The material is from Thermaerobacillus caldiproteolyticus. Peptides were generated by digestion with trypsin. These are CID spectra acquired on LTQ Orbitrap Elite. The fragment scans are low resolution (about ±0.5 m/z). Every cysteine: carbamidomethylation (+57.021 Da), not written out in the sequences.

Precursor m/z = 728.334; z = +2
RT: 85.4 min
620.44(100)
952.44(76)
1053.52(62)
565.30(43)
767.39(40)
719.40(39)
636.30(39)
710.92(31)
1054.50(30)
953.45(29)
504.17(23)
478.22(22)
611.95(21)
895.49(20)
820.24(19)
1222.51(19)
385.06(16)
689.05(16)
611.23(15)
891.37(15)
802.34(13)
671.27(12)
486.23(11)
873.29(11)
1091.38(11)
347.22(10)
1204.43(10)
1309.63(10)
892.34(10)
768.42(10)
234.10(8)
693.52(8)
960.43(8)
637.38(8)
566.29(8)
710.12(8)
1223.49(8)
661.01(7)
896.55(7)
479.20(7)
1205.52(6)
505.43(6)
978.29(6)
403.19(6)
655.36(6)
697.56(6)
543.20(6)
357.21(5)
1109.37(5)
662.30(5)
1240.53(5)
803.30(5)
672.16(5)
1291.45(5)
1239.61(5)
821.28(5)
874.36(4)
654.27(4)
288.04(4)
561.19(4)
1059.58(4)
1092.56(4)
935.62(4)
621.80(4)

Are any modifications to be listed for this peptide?
No modifications to list.

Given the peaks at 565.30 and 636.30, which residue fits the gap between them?
The spacing of 71.00 matches alanine (A), whose residue mass is 71.04.

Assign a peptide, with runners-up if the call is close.
* DTWTGQMASMLSK	almost certain, 99%

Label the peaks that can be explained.
234.10 is y2 | 347.22 is y3 | 385.06 is b3-H2O | 403.19 is b3 | 478.22 is y4 | 479.20 is y4 isotope | 486.23 is b4-H2O | 504.17 is b4 | 543.20 is b5-H2O | 561.19 is b5 | 565.30 is y5 | 566.29 is y5 isotope | 611.23 is y11-H2O++ | 620.44 is y11++ | 636.30 is y6 | 637.38 is y6 isotope | 671.27 is b6-H2O | 719.40 is parent-H2O++ | 767.39 is y7 | 768.42 is y7 isotope | 802.34 is b7-H2O | 820.24 is b7 | 821.28 is b7 isotope | 873.29 is b8-H2O | 891.37 is b8 | 892.34 is b8 isotope | 895.49 is y8 | 896.55 is y8 isotope | 952.44 is y9 | 953.45 is y9 isotope | 960.43 is b9-H2O | 978.29 is b9 | 1053.52 is y10 | 1054.50 is y10 isotope | 1091.38 is b10-H2O | 1092.56 is b10-H2O isotope | 1109.37 is b10 | 1204.43 is b11-H2O | 1222.51 is b11 | 1223.49 is b11 isotope | 1239.61 is y11 | 1291.45 is b12-H2O | 1309.63 is b12

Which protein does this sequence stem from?
FMN reductase (NADPH) (HNR31_002084, A0A7V9Z782), residues 219 to 231.